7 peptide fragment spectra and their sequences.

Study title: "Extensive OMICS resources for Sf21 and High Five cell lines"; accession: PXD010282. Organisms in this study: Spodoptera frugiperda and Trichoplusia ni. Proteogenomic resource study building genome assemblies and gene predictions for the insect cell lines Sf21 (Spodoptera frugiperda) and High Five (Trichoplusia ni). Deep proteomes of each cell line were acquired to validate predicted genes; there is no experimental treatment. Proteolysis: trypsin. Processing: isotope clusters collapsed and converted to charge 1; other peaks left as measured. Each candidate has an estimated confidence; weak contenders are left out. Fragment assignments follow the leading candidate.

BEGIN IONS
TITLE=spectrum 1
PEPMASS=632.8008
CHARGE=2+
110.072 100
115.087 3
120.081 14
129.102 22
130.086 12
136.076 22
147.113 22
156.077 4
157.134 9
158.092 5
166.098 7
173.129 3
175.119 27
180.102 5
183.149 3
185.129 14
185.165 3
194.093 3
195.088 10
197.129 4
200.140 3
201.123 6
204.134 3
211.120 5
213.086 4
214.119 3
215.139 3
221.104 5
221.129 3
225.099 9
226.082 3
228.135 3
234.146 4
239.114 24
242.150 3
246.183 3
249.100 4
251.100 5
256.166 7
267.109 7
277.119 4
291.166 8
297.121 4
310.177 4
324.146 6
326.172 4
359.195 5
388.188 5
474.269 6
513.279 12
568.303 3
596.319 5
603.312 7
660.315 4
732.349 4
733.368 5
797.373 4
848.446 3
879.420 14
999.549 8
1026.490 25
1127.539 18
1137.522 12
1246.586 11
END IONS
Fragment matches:
mz,ion
175.119,y(1)
474.269,y(4)
603.312,y(5)
732.349,y(6)
879.420,y(7)
1026.490,y(8)
1127.539,y(9)
239.114,b(2)
158.092,y(1)-NH3
221.104,b(2)-H2O
211.120,a(2)
277.119,int(FE)
110.072,immonium H
120.081,immonium F
Interpretation: HTFFEEAVER (0.99)
Formula: C57H81N15O18
Calculated monoisotopic mass: 1263.5884 Da
Protein match: Pentatricopeptide repeat-containing protein 2, mitochondrial-like (LOC118265653, A0A2H1VPG8)
Protein's organism: Spodoptera frugiperda

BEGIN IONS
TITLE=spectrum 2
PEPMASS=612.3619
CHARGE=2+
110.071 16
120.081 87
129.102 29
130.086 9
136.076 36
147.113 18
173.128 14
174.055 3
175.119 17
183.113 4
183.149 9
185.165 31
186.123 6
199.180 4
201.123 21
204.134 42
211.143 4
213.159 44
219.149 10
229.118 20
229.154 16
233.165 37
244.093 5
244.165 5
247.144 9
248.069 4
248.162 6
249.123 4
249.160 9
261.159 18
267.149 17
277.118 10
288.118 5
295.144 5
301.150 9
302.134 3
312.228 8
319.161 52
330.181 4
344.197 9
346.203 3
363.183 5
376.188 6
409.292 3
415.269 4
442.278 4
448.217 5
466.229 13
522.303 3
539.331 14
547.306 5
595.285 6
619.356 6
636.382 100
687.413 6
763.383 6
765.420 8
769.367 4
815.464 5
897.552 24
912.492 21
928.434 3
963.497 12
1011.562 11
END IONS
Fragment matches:
mz,ion
175.119,y(1)
442.278,y(4)
539.331,y(5)
636.382,y(6)
765.420,y(7)
912.492,y(8)
1011.562,y(9)
213.159,b(2)
312.228,b(3)
522.303,y(5)-NH3
619.356,y(6)-NH3
185.165,a(2)
376.188,int(VFE)
120.081,immonium F
Interpretation: VLVFEPPPGIR (0.99)
Formula: C59H94N14O14
Calculated monoisotopic mass: 1222.7074 Da

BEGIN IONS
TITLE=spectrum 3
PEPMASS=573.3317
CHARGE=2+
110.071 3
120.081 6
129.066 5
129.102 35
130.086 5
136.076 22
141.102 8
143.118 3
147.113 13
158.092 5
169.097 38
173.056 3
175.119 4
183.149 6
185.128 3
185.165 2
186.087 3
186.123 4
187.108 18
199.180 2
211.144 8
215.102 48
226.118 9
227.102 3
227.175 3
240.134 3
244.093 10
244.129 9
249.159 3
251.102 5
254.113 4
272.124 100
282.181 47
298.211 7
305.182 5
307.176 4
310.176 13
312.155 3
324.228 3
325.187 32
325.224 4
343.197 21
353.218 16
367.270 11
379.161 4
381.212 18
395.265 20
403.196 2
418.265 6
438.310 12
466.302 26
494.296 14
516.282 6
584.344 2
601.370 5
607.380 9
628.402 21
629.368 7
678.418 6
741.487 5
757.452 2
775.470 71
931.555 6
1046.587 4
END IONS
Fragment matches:
mz,ion
147.113,y(1)
310.176,y(2)
381.212,y(3)
494.296,y(4)
607.380,y(5)
678.418,y(6)
775.470,y(7)
931.555,y(9)
1046.587,y(10)
215.102,b(2)
272.124,b(3)
129.102,y(1)-H2O
130.086,y(1)-NH3
254.113,b(3)-H2O
187.108,a(2)
244.129,a(3)
141.102,int(PA-CO)
169.097,int(PA)
173.056,int(DG)
185.128,int(AL)
199.180,int(LL-CO)
227.175,int(LL)
282.181,int(PAL)
298.211,int(ALL)
325.187,int(GVPA)
395.265,int(PALL)
466.302,int(PALLA)
629.368,int(PALLAY)
136.076,immonium Y
Interpretation: VDGVPALLAYK (0.99)
Formula: C54H88N12O15
Calculated monoisotopic mass: 1144.6492 Da
Protein match: Phosducin-like protein (LOC118272629, A0A2H1VBM5)
Protein's organism: Spodoptera frugiperda

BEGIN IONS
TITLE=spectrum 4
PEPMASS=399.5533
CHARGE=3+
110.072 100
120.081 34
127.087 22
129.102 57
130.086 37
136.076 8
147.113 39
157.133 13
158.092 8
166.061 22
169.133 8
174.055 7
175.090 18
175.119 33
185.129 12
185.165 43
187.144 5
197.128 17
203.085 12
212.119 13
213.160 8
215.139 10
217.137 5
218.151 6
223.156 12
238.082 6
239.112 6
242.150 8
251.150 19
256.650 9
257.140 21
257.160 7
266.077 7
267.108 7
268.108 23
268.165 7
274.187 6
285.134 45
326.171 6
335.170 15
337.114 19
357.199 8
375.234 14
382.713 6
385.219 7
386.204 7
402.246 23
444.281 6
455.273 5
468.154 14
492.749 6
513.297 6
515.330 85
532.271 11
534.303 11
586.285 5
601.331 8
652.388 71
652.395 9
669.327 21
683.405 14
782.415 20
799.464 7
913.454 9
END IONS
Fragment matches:
mz,ion
147.113,y(1)
532.271,y(4)
669.327,y(5)
335.170,y(5) 2+
782.415,y(6)
913.454,y(7)
492.749,y(8) 2+
213.160,b(2)
129.102,y(1)-H2O
130.086,y(1)-NH3
257.160,y(2)-H2O
385.219,y(3)-H2O
386.204,y(3)-NH3
185.165,a(2)
110.072,immonium H
Interpretation: VLAMLHEQQK (0.99)
Formula: C52H89N15O15S
Calculated monoisotopic mass: 1195.6383 Da

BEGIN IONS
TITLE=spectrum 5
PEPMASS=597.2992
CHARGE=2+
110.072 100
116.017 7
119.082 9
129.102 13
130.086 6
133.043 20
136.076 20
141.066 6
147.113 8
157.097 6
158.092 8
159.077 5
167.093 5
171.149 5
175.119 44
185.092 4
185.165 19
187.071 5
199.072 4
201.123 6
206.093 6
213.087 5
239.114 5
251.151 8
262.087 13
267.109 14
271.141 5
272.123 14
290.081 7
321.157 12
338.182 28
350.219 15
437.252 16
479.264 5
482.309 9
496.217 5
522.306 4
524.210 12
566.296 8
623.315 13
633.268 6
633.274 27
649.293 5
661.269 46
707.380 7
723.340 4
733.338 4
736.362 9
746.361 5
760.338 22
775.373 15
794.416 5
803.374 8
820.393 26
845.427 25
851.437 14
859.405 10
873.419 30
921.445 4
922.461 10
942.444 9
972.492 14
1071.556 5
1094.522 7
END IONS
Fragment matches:
mz,ion
175.119,y(1)
522.306,y(4)
707.380,y(6)
794.416,y(7)
851.437,y(8)
1094.522,y(11)
157.097,b(2)
272.123,b(3)
158.092,y(1)-NH3
129.102,a(2)
Interpretation: VGDAGSGQFTVR (0.99)
Formula: C50H80N16O18
Calculated monoisotopic mass: 1192.5836 Da

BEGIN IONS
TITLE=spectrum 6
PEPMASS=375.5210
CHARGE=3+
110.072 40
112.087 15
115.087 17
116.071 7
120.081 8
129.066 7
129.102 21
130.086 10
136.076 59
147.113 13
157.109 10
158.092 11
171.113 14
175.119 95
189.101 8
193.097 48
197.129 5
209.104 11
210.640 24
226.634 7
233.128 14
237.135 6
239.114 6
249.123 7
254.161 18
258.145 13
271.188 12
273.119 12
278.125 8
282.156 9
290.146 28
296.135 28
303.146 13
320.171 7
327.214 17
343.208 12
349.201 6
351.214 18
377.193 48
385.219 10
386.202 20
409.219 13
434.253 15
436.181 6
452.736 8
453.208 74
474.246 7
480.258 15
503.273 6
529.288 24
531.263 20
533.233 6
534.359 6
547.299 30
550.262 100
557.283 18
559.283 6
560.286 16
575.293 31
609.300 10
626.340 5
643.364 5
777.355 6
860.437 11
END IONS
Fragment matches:
mz,ion
175.119,y(1)
290.146,y(2)
453.208,y(3)
550.262,y(4)
452.736,y(7) 2+
377.193,b(3)
189.101,b(3) 2+
474.246,b(4)
575.293,b(5)
157.109,y(1)-H2O
158.092,y(1)-NH3
273.119,y(2)-NH3
436.181,y(3)-NH3
533.233,y(4)-NH3
557.283,b(5)-H2O
193.097,a(2)
349.201,a(3)
547.299,a(5)
254.161,int(RP)
320.171,int(YR)
112.087,immonium R-NH3
136.076,immonium Y
Interpretation: GYRPTPYDR (0.99)
Formula: C50H73N15O15
Calculated monoisotopic mass: 1123.5411 Da

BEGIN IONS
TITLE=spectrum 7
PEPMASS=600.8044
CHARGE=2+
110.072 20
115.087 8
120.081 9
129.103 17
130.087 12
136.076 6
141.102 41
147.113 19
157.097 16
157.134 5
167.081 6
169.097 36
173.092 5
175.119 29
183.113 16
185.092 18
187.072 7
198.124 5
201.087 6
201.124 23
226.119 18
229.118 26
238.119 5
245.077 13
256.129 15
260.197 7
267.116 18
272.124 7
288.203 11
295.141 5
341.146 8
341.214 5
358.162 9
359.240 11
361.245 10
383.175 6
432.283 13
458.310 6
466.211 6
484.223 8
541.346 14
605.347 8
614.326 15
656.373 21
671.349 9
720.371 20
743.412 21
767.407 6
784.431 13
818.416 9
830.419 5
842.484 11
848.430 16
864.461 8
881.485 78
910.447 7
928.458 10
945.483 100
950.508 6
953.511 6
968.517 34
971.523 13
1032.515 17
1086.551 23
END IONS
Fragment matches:
mz,ion
175.119,y(1)
288.203,y(2)
359.240,y(3)
458.310,y(4)
605.347,y(5)
720.371,y(6)
848.430,y(7)
945.483,y(8)
1032.515,y(9)
169.097,b(2)
256.129,b(3)
541.346,y(5)-CH4SO
656.373,y(6)-CH4SO
784.431,y(7)-CH4SO
830.419,y(7)-H2O
881.485,y(8)-CH4SO
928.458,y(8)-NH3
968.517,y(9)-CH4SO
238.119,b(3)-H2O
141.102,a(2)
341.146,int(PQD)
Interpretation: APSPQDM[Oxidation]VALR (0.99)
Formula: C50H85N15O17S
Calculated monoisotopic mass: 1199.5969 Da